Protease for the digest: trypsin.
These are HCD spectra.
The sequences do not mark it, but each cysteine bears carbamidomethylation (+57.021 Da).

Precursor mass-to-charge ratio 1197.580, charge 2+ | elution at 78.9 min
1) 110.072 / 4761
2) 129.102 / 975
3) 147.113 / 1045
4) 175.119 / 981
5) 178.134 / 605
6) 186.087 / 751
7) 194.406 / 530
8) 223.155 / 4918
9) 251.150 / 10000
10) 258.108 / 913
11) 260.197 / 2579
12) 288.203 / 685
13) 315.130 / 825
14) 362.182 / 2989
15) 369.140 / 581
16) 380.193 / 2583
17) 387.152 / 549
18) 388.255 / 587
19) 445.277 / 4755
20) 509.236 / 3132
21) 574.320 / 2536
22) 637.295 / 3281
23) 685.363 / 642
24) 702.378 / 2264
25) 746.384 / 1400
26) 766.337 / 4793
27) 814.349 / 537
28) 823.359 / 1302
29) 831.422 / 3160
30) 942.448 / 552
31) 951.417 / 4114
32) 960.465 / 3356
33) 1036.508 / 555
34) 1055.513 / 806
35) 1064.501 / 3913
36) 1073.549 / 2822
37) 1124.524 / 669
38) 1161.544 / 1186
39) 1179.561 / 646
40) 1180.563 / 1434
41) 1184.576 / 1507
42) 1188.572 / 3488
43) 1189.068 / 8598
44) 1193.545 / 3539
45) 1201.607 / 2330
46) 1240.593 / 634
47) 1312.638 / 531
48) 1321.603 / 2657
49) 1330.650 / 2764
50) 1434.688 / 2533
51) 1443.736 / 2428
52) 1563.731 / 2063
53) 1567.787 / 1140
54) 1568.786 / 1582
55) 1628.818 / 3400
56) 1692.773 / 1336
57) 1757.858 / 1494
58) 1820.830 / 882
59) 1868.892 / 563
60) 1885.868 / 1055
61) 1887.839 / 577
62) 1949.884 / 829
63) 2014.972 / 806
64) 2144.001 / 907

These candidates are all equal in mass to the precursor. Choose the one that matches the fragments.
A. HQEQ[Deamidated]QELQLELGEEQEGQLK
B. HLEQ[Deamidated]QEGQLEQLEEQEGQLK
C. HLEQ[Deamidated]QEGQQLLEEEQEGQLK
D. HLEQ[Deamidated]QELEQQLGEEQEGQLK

B fits best. How many b and y ions match? 14 for A, 32 for B, 26 for C and 23 for D.

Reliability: very likely, 95%
What each peak is:
251.150: b2
1189.068: parent-NH3++
223.155: a2
766.337: b6
110.072: H immonium
445.277: y4
951.417: b8
1064.501: b9
1193.545: b10
1188.572: parent-H2O++
1628.818: y14
960.465: y8
637.295: b5
831.422: y7
509.236: b4
362.182: b3-H2O
1073.549: y9
1330.650: y11
1321.603: b11
380.193: b3
260.197: y2
574.320: y5
1434.688: b12
1443.736: y12
1201.607: y10
702.378: y6
1563.731: b13
1184.576: y10-NH3
1757.858: y15
1692.773: b14
823.359: b7
147.113: y1
129.102: y1-H2O
258.108: int. Q[Deamidated]Q
2144.001: y18
1820.830: b15
1949.884: b16
315.130: int. QEG
2014.972: y17
186.087: int. GQ
1124.524: b19++
388.255: y3
369.140: int. EQ[Deamidated]Q-H2O
1868.892: y16-NH3
1036.508: a9
942.448: y8-H2O
387.152: int. EQ[Deamidated]Q
1312.638: y11-H2O